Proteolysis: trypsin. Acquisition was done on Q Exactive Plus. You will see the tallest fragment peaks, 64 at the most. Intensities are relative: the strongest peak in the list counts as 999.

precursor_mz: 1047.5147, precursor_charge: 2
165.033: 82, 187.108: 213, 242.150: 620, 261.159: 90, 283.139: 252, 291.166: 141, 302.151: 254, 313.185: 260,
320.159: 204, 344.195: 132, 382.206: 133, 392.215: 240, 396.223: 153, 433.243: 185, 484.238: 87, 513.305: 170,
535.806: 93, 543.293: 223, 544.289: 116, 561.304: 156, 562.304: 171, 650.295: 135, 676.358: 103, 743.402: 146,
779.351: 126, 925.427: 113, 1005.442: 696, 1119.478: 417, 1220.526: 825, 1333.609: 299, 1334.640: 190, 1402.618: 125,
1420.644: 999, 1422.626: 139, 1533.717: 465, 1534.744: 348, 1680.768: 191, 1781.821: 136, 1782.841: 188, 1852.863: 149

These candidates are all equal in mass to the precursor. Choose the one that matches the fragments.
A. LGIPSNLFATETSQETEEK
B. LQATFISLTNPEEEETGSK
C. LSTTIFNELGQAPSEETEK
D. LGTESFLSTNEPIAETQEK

It's B: LQATFISLTNPEEEETGSK. Compare the matched b and y ions: 0 for A, 16 for B, 0 for C and 0 for D.

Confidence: near certain
Assignments: 291.166 is y(3) +GSK | 392.215 is y(4) +T | 650.295 is y(6) +EE | 779.351 is y(7) +E | 1005.442 is y(9) +PE | 1119.478 is y(10) +N | 1220.526 is y(11) +T | 1333.609 is y(12) +L | 1420.644 is y(13) +S | 1533.717 is y(14) +I | 1680.768 is y(15) +F | 1781.821 is y(16) +T | 1852.863 is y(17) +A | 242.150 is b(2) +LQ | 313.185 is b(3) +A | 561.304 is b(5) +TF | 1402.618 is y(13)-H2O | 396.223 is b(4)-H2O | 543.293 is b(5)-H2O | 743.402 is b(7)-H2O | 261.159 is FI internal | 302.151 is ATF-H2O internal | 320.159 is ATF internal | 433.243 is ATFI internal